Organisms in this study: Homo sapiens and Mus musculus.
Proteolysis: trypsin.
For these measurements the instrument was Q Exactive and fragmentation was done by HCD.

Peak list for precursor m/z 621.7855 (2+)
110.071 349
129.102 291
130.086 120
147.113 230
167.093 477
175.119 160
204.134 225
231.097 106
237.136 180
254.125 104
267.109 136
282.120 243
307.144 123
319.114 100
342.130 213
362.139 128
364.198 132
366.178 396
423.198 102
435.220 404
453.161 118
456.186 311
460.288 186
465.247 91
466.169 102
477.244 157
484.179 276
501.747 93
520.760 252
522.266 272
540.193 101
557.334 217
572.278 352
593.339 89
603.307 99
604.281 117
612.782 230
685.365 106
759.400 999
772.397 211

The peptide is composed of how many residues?
12 residues in total.

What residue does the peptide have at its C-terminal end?
Lysine (K).

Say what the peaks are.
y1 = 147.113 | y2 = 204.134 | y5 = 435.220 | y6 = 572.278 | y7 = 685.365 | y8 = 772.397 | y10(2+) = 501.747 | b3 = 342.130 | y1-H2O = 129.102 | y1-NH3 = 130.086 | b4-H2O = 453.161 | b5-H2O = 540.193 | precursor-H2O(2+) = 612.782 | int. HGS = 282.120 | imm(H) = 110.071

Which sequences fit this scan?
1. [Gln->pyro-Glu]-QETESLHGSSGK, 0.99

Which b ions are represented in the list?
b3.